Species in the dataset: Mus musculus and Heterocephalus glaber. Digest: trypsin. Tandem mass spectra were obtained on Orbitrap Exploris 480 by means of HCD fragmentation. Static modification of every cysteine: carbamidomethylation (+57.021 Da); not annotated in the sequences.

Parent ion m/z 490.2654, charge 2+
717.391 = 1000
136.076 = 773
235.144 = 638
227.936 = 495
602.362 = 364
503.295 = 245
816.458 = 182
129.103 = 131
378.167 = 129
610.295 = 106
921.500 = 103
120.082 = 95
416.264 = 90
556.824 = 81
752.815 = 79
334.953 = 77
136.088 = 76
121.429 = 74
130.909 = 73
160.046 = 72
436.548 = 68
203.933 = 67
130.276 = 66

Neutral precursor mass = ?
(m/z − 1.00728) × 2 = 978.516 Da.

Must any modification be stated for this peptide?
Negative.

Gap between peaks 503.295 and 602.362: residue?
The residue mass of valine (V) is 99.068, which matches the gap of 99.067.

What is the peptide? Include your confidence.
YVDVSAGLR (prob. 0.99)

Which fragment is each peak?
y4	416.264
y5	503.295
y6	602.362
y7	717.391
y8	816.458
b3	378.167
a2	235.144
imm. Y	136.076

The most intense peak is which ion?
The peak at m/z 717.391 comes from y7, that is, the last 7 residues (DVSAGLR), charge 1+.

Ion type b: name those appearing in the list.
b3.